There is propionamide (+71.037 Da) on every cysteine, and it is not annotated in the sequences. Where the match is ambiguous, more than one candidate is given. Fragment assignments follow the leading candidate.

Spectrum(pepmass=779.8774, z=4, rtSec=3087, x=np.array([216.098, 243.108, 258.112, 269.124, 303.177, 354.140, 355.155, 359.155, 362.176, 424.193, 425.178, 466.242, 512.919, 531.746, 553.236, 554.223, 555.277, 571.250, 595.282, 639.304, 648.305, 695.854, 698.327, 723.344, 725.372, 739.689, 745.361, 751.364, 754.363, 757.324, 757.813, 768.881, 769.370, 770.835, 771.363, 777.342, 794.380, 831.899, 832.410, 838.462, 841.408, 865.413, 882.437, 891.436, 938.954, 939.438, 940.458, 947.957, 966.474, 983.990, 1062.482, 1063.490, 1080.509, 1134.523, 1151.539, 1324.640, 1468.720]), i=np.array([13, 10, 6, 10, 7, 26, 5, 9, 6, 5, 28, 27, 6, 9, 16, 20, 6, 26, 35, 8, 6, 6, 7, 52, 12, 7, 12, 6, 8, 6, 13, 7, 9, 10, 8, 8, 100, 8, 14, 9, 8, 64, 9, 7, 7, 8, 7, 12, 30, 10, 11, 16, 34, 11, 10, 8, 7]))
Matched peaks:
ion	m/z
y2	303.177
y3	466.242
y4	595.282
y5	723.344
y5^2	362.176
y6	794.380
y7	865.413
y8	966.474
y9	1080.509
y10	1151.539
b3	243.108
b6	571.250
b12^2	648.305
b14^2	768.881
b18^2	947.957
y6-NH3	777.342
y9-H2O	1062.482
y9-NH3	1063.490
y9-H2O^2	531.746
y10-NH3	1134.523
b4-NH3	354.140
b5-H2O	424.193
b5-NH3	425.178
b6-H2O	553.236
b6-NH3	554.223
b9-H2O	891.436
b12-H2O^2	639.304
b13-H2O^2	695.854
b16-H2O^2	831.899
b16-NH3^2	832.410
b18-H2O^2	938.954
b18-NH3^2	939.438
internal QS	216.098
internal SGVD	359.155
Likeliest peptide: QGGQAEPLQKEELQSGVDAANTAAQEYQR
Assignment confidence: confident, 99%
Modified residues: none
Calculated monoisotopic mass: 3115.4806 Da
Explained intensity: 77%
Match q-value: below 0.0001
Order not fixed by the main ion series: Q1-G3, Q4-E6, P7-E12, L13-Q14, S15-D18, Q28-R29

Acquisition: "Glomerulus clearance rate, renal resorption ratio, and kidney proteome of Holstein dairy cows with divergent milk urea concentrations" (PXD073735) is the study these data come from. The sample originates from Bos taurus. Digestion of the proteins employed trypsin. Instrument used: Q Exactive HF.